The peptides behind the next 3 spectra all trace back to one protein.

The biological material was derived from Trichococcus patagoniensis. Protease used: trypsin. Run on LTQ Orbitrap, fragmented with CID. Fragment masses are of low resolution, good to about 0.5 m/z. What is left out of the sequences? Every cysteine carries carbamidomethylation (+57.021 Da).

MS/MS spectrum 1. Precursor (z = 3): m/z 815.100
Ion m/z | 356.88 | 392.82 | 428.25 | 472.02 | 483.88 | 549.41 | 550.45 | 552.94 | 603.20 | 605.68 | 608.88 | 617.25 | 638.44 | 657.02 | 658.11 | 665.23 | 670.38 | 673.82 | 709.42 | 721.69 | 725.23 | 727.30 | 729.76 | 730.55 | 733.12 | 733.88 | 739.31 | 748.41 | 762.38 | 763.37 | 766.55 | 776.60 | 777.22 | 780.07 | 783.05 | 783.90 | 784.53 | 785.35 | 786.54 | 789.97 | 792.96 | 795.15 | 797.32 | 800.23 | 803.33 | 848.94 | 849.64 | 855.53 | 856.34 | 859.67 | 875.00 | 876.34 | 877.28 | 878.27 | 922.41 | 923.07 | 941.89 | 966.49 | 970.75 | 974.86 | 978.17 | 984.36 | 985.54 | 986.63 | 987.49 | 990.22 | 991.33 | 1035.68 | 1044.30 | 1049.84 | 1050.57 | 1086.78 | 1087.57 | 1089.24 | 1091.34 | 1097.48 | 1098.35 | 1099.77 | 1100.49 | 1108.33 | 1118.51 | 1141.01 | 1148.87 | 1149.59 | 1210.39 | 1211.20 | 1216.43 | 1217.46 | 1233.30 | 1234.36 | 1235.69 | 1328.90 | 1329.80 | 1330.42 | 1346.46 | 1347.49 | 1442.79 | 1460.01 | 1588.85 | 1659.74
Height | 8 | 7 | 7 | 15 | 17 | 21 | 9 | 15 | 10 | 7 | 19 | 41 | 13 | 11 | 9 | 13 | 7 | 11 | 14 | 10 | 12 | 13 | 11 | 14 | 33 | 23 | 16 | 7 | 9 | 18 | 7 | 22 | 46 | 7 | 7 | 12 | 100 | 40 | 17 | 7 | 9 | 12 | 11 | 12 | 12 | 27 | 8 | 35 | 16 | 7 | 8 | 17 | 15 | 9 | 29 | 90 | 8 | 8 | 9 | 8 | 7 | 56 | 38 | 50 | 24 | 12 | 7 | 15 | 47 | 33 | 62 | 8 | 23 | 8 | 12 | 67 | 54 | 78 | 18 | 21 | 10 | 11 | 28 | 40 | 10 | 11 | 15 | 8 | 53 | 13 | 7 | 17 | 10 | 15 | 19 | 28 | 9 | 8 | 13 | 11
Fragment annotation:
392.82 y(7)^2
855.53 y(8)
428.25 y(8)^2
984.36 y(9)
1097.48 y(10)
549.41 y(10)^2
605.68 y(11)^2
727.30 y(13)^2
848.94 y(15)^2
922.41 y(16)^2
986.63 y(17)^2
1044.30 y(18)^2
1108.33 y(19)^2
356.88 b(3)
472.02 b(4)
876.34 b(7)
990.22 b(8)
552.94 b(9)^2
1233.30 b(10)
617.25 b(10)^2
1346.46 b(11)
673.82 b(11)^2
730.55 b(12)^2
795.15 b(13)^2
1659.74 b(14)
1049.84 b(18)^2
1099.77 b(19)^2
1148.87 b(20)^2
966.49 y(9)-H2O
784.53 y(14)^2 or y(7)
856.34 y(8)+i
985.54 y(9)+i
991.33 b(8)+i
1098.35 y(10)+i
1234.36 b(10)+i
Peptide matches:
* DIQDKFENNEIIEAPVKDVVK [99%]

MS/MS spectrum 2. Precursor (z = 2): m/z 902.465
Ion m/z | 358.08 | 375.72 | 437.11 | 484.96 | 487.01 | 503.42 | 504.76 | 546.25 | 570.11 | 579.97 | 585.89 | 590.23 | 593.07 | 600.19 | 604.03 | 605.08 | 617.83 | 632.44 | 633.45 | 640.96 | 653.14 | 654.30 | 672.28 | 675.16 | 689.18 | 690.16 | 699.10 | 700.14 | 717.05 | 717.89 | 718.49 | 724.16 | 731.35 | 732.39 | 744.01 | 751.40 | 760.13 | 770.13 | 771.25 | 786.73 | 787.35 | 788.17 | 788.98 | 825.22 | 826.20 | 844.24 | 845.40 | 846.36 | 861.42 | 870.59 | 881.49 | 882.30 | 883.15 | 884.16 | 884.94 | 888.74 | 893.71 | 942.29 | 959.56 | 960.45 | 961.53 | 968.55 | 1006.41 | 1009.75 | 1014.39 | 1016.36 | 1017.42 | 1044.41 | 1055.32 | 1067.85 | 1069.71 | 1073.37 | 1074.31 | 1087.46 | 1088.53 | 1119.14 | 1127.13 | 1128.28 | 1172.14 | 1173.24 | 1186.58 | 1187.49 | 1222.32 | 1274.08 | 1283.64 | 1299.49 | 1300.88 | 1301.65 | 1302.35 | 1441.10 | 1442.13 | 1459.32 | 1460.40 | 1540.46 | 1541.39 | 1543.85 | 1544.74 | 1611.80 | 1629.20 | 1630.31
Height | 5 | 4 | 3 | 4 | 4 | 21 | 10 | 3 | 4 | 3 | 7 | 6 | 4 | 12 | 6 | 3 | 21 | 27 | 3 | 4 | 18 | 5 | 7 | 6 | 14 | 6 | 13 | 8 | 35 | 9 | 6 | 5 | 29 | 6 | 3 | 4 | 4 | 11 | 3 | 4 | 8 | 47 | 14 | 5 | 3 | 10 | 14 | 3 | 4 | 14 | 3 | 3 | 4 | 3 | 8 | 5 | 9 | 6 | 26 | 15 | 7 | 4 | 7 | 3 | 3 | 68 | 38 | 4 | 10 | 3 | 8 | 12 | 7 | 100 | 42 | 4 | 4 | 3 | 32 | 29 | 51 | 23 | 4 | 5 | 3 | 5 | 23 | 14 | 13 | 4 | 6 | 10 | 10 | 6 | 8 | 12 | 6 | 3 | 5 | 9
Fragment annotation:
503.42 y(5)
632.44 y(6)
731.35 y(7)
844.24 y(8)
959.56 y(9)
1016.36 y(10)
1087.46 y(11)
1186.58 y(12)
1543.85 y(15)
717.05 b(6)
788.17 b(7)
845.40 b(8)
1073.37 b(10)
358.08 b(3)-H2O
487.01 b(4)-H2O
600.19 b(5)-H2O
699.10 b(6)-H2O
770.13 b(7)-H2O
1055.32 b(10)-H2O
1283.64 b(12)-H2O
1611.80 b(16)-H2O
590.23 a(5)
689.18 a(6)
893.71 p-H2O^2
633.45 y(6)+i
700.14 b(6)-H2O+i
717.89 b(6)+i
732.39 y(7)+i
771.25 b(7)-H2O+i
788.98 b(7)+i
846.36 b(8)+i
1017.42 y(10)+i
1074.31 b(10)+i
1088.53 y(11)+i
1187.49 y(12)+i
1544.74 y(15)+i
Peptide matches:
* LM[Oxidation]DELVAGDIVEGTVAR [99%]

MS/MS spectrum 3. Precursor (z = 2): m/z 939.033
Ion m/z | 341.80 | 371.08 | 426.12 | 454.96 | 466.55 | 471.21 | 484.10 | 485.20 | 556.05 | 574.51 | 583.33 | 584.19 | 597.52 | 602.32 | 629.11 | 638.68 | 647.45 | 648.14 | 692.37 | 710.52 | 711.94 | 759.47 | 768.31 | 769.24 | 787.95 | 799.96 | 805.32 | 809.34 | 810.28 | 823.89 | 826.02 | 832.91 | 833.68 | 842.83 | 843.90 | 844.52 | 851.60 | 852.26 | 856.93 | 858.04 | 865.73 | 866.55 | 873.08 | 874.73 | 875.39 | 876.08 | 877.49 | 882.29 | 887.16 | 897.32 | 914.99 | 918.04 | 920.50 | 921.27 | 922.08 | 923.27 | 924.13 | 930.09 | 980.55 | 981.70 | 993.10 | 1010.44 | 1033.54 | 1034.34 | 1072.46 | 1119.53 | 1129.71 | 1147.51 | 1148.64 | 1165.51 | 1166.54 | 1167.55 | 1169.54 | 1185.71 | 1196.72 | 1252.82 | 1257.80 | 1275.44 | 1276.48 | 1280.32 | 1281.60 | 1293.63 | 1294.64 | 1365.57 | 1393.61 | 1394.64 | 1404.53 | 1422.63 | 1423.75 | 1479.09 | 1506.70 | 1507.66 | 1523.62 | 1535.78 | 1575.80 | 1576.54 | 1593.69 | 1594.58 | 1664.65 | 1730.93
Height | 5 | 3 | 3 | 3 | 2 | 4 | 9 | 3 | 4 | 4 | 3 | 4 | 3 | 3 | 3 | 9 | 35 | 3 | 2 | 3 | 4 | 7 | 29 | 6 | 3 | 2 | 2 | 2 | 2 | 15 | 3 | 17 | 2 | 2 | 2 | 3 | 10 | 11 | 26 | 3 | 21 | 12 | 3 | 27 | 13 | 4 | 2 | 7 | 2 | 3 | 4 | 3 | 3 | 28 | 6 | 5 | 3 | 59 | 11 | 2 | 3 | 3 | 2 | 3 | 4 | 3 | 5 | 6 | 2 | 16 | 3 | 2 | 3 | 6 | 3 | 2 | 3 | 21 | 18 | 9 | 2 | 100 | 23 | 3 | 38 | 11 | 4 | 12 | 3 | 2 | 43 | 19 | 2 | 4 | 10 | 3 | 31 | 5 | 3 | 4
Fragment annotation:
371.08 y(3)
484.10 y(4)
980.55 y(8)
1293.63 y(11)
647.45 y(11)^2
1422.63 y(12)
1535.78 y(13)
832.91 y(14)^2
584.19 b(5)
768.31 b(7)
897.32 b(8)
1393.61 b(12)
1506.70 b(13)
1593.69 b(14)
1730.93 b(15)
692.37 y(6)-H2O
823.89 y(14)-H2O^2
1575.80 b(14)-H2O
856.93 b(15)-H2O^2
930.09 p-H2O^2
485.20 y(4)+i
769.24 b(7)+i
981.70 y(8)+i
1294.64 y(11)+i
1394.64 b(12)+i
1423.75 y(12)+i
1507.66 b(13)+i
1594.58 b(14)+i
Peptide matches:
* IVELEPSENRLILSHK [99%]

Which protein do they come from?
SSU ribosomal protein S1P (C8U37_10772, A0A2T5ILJ9).

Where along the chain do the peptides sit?
DIQDKFENNEIIEAPVKDVVK (117-137), IVELEPSENRLILSHK (175-190), LMDELVAGDIVEGTVAR (204-220).

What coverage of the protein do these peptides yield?
54 out of 420 residues (13%).